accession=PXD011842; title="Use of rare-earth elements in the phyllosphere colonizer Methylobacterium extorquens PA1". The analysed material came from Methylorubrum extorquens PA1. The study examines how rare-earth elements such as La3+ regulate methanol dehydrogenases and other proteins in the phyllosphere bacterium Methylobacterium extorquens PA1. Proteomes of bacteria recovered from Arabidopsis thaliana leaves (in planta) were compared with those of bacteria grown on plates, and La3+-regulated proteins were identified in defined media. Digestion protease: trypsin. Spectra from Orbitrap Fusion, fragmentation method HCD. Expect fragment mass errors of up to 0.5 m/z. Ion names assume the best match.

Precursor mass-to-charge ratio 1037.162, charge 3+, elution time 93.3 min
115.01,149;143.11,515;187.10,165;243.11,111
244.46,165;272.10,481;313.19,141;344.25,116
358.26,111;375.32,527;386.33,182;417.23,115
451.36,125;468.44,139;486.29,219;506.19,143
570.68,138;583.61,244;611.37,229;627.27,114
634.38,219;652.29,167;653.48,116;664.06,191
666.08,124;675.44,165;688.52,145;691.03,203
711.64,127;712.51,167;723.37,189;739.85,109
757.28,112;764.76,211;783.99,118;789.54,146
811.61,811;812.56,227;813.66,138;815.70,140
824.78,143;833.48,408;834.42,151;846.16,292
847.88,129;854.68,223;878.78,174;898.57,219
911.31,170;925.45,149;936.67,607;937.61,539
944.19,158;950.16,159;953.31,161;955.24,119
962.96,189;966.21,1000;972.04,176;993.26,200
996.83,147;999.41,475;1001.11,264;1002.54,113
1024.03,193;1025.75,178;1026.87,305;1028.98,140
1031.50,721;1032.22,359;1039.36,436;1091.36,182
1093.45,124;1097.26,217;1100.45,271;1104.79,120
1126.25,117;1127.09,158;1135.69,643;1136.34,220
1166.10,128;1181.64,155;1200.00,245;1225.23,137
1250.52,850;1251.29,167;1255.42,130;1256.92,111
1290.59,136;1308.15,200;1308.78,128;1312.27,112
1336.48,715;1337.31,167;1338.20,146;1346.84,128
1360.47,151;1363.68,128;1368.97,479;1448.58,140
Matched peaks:
| m/z | ion |
|---|---|
| 375.32 | y3 +AER |
| 764.76 | y14 2+ |
| 878.78 | y16 2+ +VE |
| 1100.45 | y20 2+ |
| 1135.69 | y21 2+ +A |
| 1200.00 | y22 2+ +Q |
| 1250.52 | y23 2+ +T |
| 1336.48 | y25 2+ +GD |
| 1448.58 | y27 2+ +SH |
| 966.21 | y27 3+ |
| 611.37 | b6 |
| 712.51 | b7 +T |
| 911.31 | b9 +QA |
| 1039.36 | b10 +Q |
| 358.26 | y3-NH3 |
| 811.61 | b16-H2O 2+ |
| 187.10 | a2 |
| 1031.50 | parent-H2O 3+ |
Suggested sequence: DVSHGDTQAQAEDVEGVLRELGIEADAER
Confidence: 0.90
Mods: none | Formula: C127H205N39O52 | Monoisotopic mass: 3108.4596 Da | Source protein: GTPase HflX (hflX, A0A2N9AQC5) | Position in protein: 316-344 | Organism: Methylorubrum extorquens | Precursor neutral mass: 3108.464 Da | Order not shown by the fragments: D1-V2, S3-H4, G5-D6, A11-D13, V14-E15, G16-D26, A27-R29